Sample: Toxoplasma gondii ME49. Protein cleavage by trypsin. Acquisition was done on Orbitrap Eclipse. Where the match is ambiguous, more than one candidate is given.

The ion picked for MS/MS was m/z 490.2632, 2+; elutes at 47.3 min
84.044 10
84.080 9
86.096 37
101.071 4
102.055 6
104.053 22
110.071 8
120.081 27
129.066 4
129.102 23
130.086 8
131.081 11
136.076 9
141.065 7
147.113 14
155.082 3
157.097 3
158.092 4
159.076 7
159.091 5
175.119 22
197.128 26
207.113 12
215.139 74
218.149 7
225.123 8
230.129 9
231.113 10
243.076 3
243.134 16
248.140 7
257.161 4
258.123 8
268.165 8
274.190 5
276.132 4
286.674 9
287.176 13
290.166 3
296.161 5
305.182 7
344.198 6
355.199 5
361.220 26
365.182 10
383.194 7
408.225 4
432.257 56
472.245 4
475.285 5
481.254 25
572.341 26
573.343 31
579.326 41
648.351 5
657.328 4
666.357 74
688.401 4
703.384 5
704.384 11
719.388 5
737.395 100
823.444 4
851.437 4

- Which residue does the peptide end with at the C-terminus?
  R, arginine.

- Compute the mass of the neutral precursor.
  Result 978.512 Da; calc: (m/z − 1.00728) × 2.

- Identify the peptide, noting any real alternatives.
  ELASFASVR
Reliability: 99%

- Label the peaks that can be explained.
  84.044: imm(E-H2O)
86.096: imm(L/I)
102.055: a1
120.081: imm(F)
131.081: internal-AS-CO
141.065: internal-AS-H2O
158.092: y1-NH3
159.076: internal-AS
175.119: y1
215.139: a2
225.123: b2-H2O
243.134: b2
257.161: y2-NH3
274.190: y2
290.166: y5++
296.161: b3-H2O
361.220: y3
383.194: b4-H2O
432.257: y4
481.254: p-H2O++
579.326: y5
648.351: y6-H2O
666.357: y6
719.388: y7-H2O
737.395: y7
Probably co-isolated: QFMPGLSAK (2+), giving y1 147.113, y2 218.149, b2 276.132, y3 305.182, y5 475.285, y6 572.341, y7 703.384